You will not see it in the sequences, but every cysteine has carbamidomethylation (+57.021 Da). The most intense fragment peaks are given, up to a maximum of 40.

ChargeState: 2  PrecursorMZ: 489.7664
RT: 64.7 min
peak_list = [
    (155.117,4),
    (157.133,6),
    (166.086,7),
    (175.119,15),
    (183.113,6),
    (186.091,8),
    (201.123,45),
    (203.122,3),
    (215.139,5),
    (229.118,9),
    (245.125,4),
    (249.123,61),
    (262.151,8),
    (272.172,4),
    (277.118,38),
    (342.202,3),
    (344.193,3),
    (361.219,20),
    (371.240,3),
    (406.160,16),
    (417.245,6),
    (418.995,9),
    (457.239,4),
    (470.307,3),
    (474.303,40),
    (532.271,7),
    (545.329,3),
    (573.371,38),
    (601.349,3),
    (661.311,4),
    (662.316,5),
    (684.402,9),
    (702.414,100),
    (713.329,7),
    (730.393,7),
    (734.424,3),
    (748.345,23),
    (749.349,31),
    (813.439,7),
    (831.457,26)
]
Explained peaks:
175.12  y1
262.15  y2
361.22  y3
474.30  y4
573.37  y5
702.41  y6
831.46  y7
277.12  b2
406.16  b3
245.13  y2-17
344.19  y3-17
684.40  y6-18
813.44  y7-18
249.12  a2
342.20  internal EVI
Candidate: FEEVIVSR
Certainty: secure, 99%
PTMs: none; Chemical formula: C44H71N11O14; Monoisotopic mass: 977.5182 Da; Precursor mass error: +0.1 ppm; Bond coverage: 7 of 7; Taxon: Aquifex aeolicus; Measured neutral mass: 977.518 Da
Further peaks fit a co-eluting peptide: DLSEDLER/2 at m/z 488.73, with b2 229.12, y3 417.25, y4 532.27, y5 661.31, y6 748.35

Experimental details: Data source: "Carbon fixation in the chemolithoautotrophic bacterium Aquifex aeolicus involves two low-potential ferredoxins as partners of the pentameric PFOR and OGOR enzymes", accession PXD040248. Sample origin: Aquifex aeolicus. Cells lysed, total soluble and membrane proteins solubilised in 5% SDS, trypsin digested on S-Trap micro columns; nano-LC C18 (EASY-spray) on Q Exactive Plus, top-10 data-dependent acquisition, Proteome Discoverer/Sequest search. Experimental condition: strain: VF5; material: cells; medium: SME mineral medium with thiosulfate under H2/CO2; time: late exponential phase; extract: total protein extract (5% SDS), S-Trap digestion. Proteins were cut into peptides with trypsin. Precursor fragmentation: HCD.